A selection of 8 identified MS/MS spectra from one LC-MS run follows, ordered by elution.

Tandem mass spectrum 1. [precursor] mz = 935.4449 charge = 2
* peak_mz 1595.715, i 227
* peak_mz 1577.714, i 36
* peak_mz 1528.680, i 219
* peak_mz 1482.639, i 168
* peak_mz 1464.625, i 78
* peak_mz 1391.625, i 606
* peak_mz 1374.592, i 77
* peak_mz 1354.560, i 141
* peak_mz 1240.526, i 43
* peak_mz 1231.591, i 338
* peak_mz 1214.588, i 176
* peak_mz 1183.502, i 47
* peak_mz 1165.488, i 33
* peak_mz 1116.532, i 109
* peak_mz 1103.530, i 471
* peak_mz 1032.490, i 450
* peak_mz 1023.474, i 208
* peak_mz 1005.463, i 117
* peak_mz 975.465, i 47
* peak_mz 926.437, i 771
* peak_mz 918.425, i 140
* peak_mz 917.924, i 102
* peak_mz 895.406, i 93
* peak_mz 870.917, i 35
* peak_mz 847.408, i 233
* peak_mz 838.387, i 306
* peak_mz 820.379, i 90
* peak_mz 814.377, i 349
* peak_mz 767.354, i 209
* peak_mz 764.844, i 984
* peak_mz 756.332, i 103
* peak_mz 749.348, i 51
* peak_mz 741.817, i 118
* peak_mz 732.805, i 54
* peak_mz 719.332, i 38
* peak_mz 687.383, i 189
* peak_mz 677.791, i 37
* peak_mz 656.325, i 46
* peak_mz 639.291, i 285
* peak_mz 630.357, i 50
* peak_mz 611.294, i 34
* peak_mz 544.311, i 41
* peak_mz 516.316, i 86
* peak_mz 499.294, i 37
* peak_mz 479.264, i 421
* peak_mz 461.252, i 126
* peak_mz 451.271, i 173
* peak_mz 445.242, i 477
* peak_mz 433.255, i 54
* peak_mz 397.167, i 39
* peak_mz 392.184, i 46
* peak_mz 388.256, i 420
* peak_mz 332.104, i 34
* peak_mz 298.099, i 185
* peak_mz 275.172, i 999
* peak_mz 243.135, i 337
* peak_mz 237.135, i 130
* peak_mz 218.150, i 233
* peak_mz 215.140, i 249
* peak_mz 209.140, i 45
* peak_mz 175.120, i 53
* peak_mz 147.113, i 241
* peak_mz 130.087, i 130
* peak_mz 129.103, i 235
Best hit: EIVHC(cam)QAGQC(cam)GNQIGAK
Reliability: 0.99
Mods: carbamidomethylation on C5 and carbamidomethylation on C10
Precursor mass error: +7.0 ppm
Matched intensity: 90%
Bonds covered: 16 of 16
Annotated peaks: y1-H2O = 129.10, y1-NH3 = 130.09, y1 = 147.11, internal-VH-CO = 209.14, a2 = 215.14, y2 = 218.15, internal-VH = 237.14, b2 = 243.14, y3 = 275.17, internal-HC(cam) = 298.10, internal-C(cam)GN = 332.10, y4 = 388.26, internal-VHC(cam) = 397.17, a4 = 451.27, b4-H2O = 461.25, b4 = 479.26, y5-NH3 = 499.29, y5 = 516.32, y6 = 630.36, b5 = 639.29, b12^2 = 677.79, y7 = 687.38, b13-H2O^2 = 732.81, b13^2 = 741.82, b6-H2O = 749.35, y14-NH3^2 = 756.33, y14^2 = 764.84, b6 = 767.35, y15^2 = 814.38, b7-H2O = 820.38, b7 = 838.39, y8 = 847.41, y16^2 = 870.92, b8 = 895.41, p-H2O^2 = 926.44, y9 = 975.47, b9-H2O = 1005.46, b9 = 1023.47, y10 = 1032.49, y11 = 1103.53, b10-H2O = 1165.49, b10 = 1183.50, y12 = 1231.59, b11 = 1240.53, b12 = 1354.56, y13-NH3 = 1374.59, y13 = 1391.63, b13-H2O = 1464.63, b13 = 1482.64, y14 = 1528.68, b14-H2O = 1577.71, b14 = 1595.72

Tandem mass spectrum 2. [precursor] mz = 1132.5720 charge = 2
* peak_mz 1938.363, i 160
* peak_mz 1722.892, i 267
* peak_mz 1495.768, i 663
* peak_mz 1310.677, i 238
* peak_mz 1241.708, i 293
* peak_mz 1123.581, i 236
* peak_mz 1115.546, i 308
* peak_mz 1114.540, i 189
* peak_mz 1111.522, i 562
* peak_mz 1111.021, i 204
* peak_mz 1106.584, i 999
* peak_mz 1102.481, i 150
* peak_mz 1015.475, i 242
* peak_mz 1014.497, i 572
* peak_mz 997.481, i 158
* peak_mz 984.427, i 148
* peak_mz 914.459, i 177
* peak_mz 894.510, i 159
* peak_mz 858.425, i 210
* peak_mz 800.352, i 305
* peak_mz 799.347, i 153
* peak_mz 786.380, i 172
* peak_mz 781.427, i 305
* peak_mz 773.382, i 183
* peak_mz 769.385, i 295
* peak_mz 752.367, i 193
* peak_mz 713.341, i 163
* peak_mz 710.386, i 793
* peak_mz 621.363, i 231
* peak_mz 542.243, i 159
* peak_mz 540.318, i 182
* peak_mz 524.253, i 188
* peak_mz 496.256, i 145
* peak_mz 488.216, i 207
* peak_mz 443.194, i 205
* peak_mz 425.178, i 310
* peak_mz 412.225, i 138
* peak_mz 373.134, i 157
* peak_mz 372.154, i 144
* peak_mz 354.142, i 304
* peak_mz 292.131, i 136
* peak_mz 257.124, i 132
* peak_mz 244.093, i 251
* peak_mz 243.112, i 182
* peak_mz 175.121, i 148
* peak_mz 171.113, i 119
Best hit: ENQAVNLGQGFPDIAPESHIK
Reliability: 0.99
Mods: none
Precursor mass error: +2.7 ppm
Matched intensity: 49%
Bonds covered: 10 of 20
Source protein: Aminotransferase class I/classII large domain-containing protein (NEMVEDRAFT_v1g173158, A7SQB8)
Protein positions: 32-52
Annotated peaks: internal-AV = 171.11, internal-NQ = 243.11, b2 = 244.09, b3-H2O = 354.14, b3 = 372.15, b4-H2O = 425.18, b4 = 443.19, b5-H2O = 524.25, y6 = 710.39, b7-NH3 = 752.37, b7 = 769.39, y7 = 781.43, y8 = 894.51, y10 = 1106.58, p-H2O^2 = 1123.58, y12 = 1310.68, y14 = 1495.77, y16 = 1722.89

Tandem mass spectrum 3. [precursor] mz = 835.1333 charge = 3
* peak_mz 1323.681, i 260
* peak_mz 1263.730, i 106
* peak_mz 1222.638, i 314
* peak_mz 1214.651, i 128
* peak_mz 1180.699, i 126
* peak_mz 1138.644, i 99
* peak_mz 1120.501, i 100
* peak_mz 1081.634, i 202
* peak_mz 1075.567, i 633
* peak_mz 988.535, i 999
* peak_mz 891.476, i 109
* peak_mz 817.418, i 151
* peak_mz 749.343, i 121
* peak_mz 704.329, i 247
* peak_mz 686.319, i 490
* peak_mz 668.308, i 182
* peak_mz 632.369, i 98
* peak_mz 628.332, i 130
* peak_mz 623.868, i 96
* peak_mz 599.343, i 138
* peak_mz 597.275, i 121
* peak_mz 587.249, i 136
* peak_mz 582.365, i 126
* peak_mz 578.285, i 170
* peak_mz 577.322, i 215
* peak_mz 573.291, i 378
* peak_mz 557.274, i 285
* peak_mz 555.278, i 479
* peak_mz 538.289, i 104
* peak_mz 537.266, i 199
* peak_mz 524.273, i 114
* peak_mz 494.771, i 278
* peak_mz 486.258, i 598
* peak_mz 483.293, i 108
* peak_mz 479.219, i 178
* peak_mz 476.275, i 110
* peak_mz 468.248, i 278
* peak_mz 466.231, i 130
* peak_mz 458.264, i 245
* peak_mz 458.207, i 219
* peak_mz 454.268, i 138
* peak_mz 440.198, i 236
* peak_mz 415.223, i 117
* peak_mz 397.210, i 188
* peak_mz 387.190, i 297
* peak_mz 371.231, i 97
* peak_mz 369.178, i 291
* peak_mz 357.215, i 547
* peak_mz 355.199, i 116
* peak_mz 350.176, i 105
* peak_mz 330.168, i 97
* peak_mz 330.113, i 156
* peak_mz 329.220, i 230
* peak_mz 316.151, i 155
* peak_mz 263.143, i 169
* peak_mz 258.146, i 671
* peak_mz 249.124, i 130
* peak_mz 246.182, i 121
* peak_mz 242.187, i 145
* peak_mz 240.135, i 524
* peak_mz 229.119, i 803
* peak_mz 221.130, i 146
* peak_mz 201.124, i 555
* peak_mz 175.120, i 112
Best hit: VETGVLKPGTVVTFSPSNITTEVK
Reliability: 0.99
Mods: none
Precursor mass error: +8.0 ppm
Matched intensity: 62%
Bonds covered: 14 of 23
Annotated peaks: a2 = 201.12, internal-TF-CO = 221.13, b2 = 229.12, internal-TGV-H2O = 240.14, internal-LK = 242.19, y2 = 246.18, internal-TF = 249.12, internal-TGV = 258.15, b3 = 330.17, internal-PGTV = 355.20, y3-H2O = 357.22, b4-H2O = 369.18, internal-TGVL = 371.23, b4 = 387.19, internal-PGTVV = 454.27, y4-H2O = 458.26, b5-H2O = 468.25, y4 = 476.28, b5 = 486.26, y9^2 = 494.77, y10^2 = 538.29, y5 = 577.32, b6 = 599.34, b13-H2O^2 = 632.37, y8 = 891.48, y9 = 988.54, y10 = 1075.57, b11 = 1081.63, b12 = 1180.70, y11 = 1222.64, b13-H2O = 1263.73, y12 = 1323.68

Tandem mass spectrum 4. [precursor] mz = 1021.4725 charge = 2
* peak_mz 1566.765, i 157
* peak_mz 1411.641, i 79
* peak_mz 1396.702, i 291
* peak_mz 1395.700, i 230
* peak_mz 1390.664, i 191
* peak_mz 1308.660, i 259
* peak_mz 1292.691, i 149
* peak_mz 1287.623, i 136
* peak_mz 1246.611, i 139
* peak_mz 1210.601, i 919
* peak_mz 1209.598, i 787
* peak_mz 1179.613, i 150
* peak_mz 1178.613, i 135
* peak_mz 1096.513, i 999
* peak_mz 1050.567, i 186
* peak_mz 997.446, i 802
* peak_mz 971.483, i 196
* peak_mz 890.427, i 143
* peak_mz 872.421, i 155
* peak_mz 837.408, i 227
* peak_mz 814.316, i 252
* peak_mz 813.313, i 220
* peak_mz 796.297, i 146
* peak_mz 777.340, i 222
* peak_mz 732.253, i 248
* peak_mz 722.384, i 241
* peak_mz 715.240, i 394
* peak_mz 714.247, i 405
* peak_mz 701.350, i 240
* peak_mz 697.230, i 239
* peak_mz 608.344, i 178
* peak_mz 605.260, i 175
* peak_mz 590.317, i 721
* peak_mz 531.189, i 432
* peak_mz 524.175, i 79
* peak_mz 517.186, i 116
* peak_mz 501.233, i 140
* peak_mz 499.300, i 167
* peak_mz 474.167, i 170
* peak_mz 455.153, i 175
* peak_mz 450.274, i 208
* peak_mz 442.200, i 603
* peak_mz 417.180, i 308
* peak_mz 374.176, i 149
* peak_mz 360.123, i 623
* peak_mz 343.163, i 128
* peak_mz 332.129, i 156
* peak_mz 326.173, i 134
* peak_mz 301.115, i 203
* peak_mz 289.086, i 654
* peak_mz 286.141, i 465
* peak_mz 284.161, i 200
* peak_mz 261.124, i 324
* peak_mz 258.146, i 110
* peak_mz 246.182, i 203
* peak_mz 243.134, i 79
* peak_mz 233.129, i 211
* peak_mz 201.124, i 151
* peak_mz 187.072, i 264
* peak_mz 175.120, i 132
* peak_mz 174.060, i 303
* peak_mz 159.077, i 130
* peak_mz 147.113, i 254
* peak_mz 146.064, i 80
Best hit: MLEMFGSGTAC(cam)VVC(cam)PINR
Reliability: 0.90
Mods: carbamidomethylation on C11 and carbamidomethylation on C14
Precursor mass error: +2.5 ppm
Matched intensity: 4%
Bonds covered: 5 of 17
Source protein: Branched-chain-amino-acid aminotransferase (v1g246094, A7SLW1)
Protein positions: 343-360
Annotated peaks: y1 = 175.12, b3 = 374.18, y4 = 499.30, y11 = 1246.61, y13 = 1390.66

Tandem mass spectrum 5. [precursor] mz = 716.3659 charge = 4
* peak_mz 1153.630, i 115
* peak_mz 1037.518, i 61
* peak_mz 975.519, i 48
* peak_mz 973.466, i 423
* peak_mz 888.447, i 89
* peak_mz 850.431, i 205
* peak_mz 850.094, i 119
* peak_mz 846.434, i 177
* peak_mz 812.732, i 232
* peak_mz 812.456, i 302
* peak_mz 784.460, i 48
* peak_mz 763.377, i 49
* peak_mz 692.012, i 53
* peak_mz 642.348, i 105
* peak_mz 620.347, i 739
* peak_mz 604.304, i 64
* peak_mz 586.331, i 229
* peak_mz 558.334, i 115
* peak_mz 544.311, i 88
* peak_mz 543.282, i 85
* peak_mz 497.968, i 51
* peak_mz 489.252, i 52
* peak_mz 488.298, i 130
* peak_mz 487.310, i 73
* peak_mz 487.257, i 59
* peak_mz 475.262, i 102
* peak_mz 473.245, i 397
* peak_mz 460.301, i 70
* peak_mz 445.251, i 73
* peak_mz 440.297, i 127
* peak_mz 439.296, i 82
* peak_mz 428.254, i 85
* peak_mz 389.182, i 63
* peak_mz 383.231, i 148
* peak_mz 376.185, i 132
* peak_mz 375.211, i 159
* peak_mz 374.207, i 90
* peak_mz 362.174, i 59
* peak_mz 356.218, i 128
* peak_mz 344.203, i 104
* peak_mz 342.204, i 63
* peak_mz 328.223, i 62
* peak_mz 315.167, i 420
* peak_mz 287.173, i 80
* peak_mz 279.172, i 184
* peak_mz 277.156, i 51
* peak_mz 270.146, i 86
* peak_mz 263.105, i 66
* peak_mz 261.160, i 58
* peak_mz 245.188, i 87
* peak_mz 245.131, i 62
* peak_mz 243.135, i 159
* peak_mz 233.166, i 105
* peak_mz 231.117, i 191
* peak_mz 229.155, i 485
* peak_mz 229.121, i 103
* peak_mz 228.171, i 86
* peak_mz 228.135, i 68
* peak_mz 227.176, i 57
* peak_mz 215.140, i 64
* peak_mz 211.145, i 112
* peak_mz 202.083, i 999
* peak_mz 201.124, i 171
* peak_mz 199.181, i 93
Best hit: SNIIFDVKPWDDETDLKELENSVR
Reliability: 0.90
Mods: none
Precursor mass error: +9.1 ppm
Matched intensity: 33%
Bonds covered: 10 of 23
Source protein: Elongation factor 1-delta (NEMVEDRAFT_v1g219557, A7SYL3)
Protein positions: 179-202
Annotated peaks: b2 = 202.08, a3 = 287.17, b3 = 315.17, internal-FDV = 362.17, internal-IFD = 376.19, b4 = 428.25, y4 = 475.26, y9^2 = 544.31, y5 = 604.30, y17^3 = 692.01, y19^3 = 763.38, y7 = 846.43, y21^3 = 850.09, y21^3 iso1 = 850.43, y16^2 = 973.47, y17^2 = 1037.52

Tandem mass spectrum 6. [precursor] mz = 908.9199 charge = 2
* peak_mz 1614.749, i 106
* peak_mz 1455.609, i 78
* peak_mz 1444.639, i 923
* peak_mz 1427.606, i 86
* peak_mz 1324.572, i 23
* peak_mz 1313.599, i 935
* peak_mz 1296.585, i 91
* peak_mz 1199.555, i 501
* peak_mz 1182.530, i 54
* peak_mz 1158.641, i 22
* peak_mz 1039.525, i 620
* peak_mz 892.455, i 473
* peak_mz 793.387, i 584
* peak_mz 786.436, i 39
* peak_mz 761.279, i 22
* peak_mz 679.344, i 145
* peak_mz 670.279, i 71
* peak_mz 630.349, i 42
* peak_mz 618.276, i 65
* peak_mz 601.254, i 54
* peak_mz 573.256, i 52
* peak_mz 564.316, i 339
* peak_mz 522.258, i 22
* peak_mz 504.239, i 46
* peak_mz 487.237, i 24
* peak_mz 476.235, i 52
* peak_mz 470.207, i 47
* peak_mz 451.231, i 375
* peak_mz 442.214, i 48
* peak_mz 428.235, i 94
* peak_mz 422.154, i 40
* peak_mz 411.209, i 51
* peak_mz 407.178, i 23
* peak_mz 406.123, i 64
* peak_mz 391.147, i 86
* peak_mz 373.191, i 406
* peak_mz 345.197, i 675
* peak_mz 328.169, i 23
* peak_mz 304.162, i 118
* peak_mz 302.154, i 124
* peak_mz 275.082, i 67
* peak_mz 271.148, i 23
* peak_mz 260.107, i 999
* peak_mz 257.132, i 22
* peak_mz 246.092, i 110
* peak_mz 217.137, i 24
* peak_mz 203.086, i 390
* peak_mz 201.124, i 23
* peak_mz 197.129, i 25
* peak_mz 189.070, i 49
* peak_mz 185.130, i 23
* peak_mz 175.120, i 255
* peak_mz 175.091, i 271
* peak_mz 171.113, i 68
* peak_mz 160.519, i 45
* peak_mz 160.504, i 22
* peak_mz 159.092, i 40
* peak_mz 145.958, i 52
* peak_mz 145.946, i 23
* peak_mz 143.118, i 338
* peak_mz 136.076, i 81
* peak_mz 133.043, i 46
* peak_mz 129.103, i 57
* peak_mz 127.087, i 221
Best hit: AMGIMNC(cam)FVNDIFER
Reliability: 0.99
Mods: carbamidomethylation on C7
Precursor mass error: +8.0 ppm
Matched intensity: 85%
Bonds covered: 13 of 14
Annotated peaks: imm(C(cam)) = 133.04, internal-GI-CO = 143.12, internal-GI = 171.11, a2 = 175.09, y1 = 175.12, internal-MG = 189.07, b2 = 203.09, internal-MN = 246.09, b3 = 260.11, internal-NC(cam) = 275.08, internal-MGI = 302.15, y2 = 304.16, a4 = 345.20, b4 = 373.19, internal-MNC(cam) = 406.12, internal-C(cam)FV = 407.18, internal-NC(cam)F = 422.15, y3 = 451.23, y4 = 564.32, b6-NH3 = 601.25, b6 = 618.28, y5 = 679.34, b7-NH3 = 761.28, y6 = 793.39, y7 = 892.46, y8 = 1039.53, y9-NH3 = 1182.53, y9 = 1199.56, y10 = 1313.60, y11-NH3 = 1427.61, y11 = 1444.64, y13 = 1614.75

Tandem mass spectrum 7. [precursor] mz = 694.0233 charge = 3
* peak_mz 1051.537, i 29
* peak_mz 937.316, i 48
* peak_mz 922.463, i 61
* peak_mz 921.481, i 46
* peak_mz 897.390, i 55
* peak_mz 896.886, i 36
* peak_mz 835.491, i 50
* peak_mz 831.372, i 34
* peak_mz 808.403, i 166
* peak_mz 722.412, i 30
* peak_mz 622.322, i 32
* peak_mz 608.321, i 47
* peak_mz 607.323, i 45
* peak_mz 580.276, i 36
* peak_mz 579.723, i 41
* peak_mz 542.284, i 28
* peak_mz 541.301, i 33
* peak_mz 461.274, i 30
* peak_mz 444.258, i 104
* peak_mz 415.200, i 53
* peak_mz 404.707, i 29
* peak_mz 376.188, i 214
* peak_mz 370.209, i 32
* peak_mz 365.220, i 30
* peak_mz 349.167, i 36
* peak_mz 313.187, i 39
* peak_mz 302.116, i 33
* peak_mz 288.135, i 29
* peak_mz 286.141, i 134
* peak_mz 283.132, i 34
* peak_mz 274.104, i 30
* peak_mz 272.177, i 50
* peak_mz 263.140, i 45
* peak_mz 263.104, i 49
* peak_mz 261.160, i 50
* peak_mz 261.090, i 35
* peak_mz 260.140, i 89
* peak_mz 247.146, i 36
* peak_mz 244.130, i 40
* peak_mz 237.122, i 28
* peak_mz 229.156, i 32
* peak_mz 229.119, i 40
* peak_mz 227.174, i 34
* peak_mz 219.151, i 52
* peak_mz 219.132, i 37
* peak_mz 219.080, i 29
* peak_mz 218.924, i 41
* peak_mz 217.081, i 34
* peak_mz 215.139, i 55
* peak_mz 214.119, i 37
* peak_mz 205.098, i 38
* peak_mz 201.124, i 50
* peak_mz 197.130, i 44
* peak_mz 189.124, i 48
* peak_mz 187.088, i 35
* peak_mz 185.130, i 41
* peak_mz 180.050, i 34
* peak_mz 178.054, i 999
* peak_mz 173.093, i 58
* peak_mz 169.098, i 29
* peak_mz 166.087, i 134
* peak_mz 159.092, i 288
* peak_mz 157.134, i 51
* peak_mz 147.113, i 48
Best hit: LAQLDSAISMELWQEAFK
Reliability: 0.90
Mods: none
Precursor mass error: +6.4 ppm
Matched intensity: 18%
Bonds covered: 8 of 17
Source protein: Eukaryotic translation initiation factor 3 subunit A (v1g190699, A7SK48)
Protein positions: 242-259
Annotated peaks: y1 = 147.11, a2 = 157.13, imm(W) = 159.09, b2 = 185.13, b3 = 313.19, y3 = 365.22, y6^2 = 404.71, b5 = 541.30, y5 = 622.32, y6 = 808.40, y7 = 921.48

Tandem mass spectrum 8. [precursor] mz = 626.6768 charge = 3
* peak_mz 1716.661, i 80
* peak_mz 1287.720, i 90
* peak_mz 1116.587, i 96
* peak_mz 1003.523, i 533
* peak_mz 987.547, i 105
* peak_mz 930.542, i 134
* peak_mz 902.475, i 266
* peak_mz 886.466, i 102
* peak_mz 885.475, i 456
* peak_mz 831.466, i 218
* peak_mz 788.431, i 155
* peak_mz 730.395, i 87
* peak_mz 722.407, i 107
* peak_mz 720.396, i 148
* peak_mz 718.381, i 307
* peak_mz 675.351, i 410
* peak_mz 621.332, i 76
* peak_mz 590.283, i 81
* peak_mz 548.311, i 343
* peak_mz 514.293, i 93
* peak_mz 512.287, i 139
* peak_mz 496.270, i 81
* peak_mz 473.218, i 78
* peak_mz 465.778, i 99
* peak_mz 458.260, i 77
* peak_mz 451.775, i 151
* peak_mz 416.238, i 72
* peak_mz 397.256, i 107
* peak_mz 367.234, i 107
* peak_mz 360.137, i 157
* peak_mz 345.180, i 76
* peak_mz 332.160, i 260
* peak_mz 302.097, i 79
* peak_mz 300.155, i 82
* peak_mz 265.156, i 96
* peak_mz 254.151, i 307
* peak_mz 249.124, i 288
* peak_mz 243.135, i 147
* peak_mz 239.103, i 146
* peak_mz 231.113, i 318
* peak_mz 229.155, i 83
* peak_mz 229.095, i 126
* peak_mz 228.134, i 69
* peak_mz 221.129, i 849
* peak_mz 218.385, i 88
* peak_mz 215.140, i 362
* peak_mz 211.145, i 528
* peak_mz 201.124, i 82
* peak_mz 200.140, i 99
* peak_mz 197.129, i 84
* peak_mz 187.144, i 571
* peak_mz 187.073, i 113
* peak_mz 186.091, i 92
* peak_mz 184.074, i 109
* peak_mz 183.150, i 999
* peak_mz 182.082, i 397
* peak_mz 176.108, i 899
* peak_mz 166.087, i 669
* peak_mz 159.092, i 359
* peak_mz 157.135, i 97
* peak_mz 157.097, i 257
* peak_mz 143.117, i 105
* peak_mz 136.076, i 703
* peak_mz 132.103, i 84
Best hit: FTTLEGLLTNIYDHLK
Reliability: 0.99
Mods: none
Precursor mass error: +8.0 ppm
Matched intensity: 28%
Bonds covered: 7 of 15
Source protein: Zinc finger ZPR1-type domain-containing protein (NEMVEDRAFT_v1g186301, A7S6J5)
Protein positions: 334-349
Annotated peaks: imm(Y) = 136.08, a2 = 221.13, b2-H2O = 231.11, b2 = 249.12, internal-LEG = 300.16, b3-H2O = 332.16, y3 = 397.26, y4 = 512.29, y5 = 675.35, y6 = 788.43, y7 = 902.48, y8 = 1003.52

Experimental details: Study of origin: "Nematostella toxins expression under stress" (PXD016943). Material from Nematostella vectensis was analysed. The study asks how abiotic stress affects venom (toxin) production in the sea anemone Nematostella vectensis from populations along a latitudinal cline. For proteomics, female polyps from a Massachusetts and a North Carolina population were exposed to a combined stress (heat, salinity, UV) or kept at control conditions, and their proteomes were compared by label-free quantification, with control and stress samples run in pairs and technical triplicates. Three female polyps per tube frozen in liquid nitrogen, lysed in 8 M urea/400 mM ammonium bicarbonate, centrifuged, BCA assay; 10 µg protein analysed by LC-MS/MS on Q Exactive Plus, label-free quantification, technical triplicates. The sample: material: whole polyps (3 females pooled); strain: North Carolina population; treatment: control (20 °C, normal conditions). Cleaved with trypsin. Fragmentation by HCD.